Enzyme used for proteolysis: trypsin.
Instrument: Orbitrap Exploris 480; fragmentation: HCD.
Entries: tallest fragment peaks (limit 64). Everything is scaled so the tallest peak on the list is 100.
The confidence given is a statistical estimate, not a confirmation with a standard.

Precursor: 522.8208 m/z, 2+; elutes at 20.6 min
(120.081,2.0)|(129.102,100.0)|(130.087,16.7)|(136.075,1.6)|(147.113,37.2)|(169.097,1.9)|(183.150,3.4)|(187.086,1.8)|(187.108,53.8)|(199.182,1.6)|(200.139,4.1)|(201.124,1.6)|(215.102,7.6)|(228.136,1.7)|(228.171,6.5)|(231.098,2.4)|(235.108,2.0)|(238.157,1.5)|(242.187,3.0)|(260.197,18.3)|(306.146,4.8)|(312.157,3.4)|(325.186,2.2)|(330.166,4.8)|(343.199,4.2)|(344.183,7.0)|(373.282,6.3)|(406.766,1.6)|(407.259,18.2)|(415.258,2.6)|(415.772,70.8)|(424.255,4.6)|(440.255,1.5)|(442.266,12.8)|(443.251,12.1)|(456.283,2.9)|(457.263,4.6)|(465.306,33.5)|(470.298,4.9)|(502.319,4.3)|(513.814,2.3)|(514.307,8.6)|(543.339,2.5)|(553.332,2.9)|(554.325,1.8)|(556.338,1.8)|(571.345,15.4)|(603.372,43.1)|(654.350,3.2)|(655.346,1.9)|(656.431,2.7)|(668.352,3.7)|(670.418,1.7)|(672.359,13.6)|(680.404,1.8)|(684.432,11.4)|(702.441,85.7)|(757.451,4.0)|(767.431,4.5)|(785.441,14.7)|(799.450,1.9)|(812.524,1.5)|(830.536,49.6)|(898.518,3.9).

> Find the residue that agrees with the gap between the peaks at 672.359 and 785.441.
The peaks are 113.082 apart, matching leucine or isoleucine (L/I) with residue mass 113.084.

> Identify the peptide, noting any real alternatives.
DVKVTEIIK
Match probability: 0.99

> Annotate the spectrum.
129.102 is y1-H2O; 130.087 is y1-NH3; 147.113 is y1; 187.108 is a2; 201.124 is VT internal; 215.102 is b2; 228.171 is VK internal; 231.098 is TE internal; 242.187 is y2-H2O; 260.197 is y2; 312.157 is VTE-H2O internal; 325.186 is b3-H2O; 330.166 is VTE internal; 343.199 is b3; 344.183 is TEI internal; 373.282 is y3; 406.766 is y7-H2O^2+; 407.259 is y7-NH3^2+; 415.772 is y7^2+; 424.255 is b4-H2O; 442.266 is b4; 443.251 is VTEI internal; 465.306 is y8^2+; 502.319 is y4; 513.814 is precursor-H2O^2+; 514.307 is precursor-NH3^2+; 603.372 is y5; 654.350 is b6-H2O; 672.359 is b6; 684.432 is y6-H2O; 702.441 is y6; 757.451 is a7; 767.431 is b7-H2O; 785.441 is b7; 812.524 is y7-H2O; 830.536 is y7; 898.518 is b8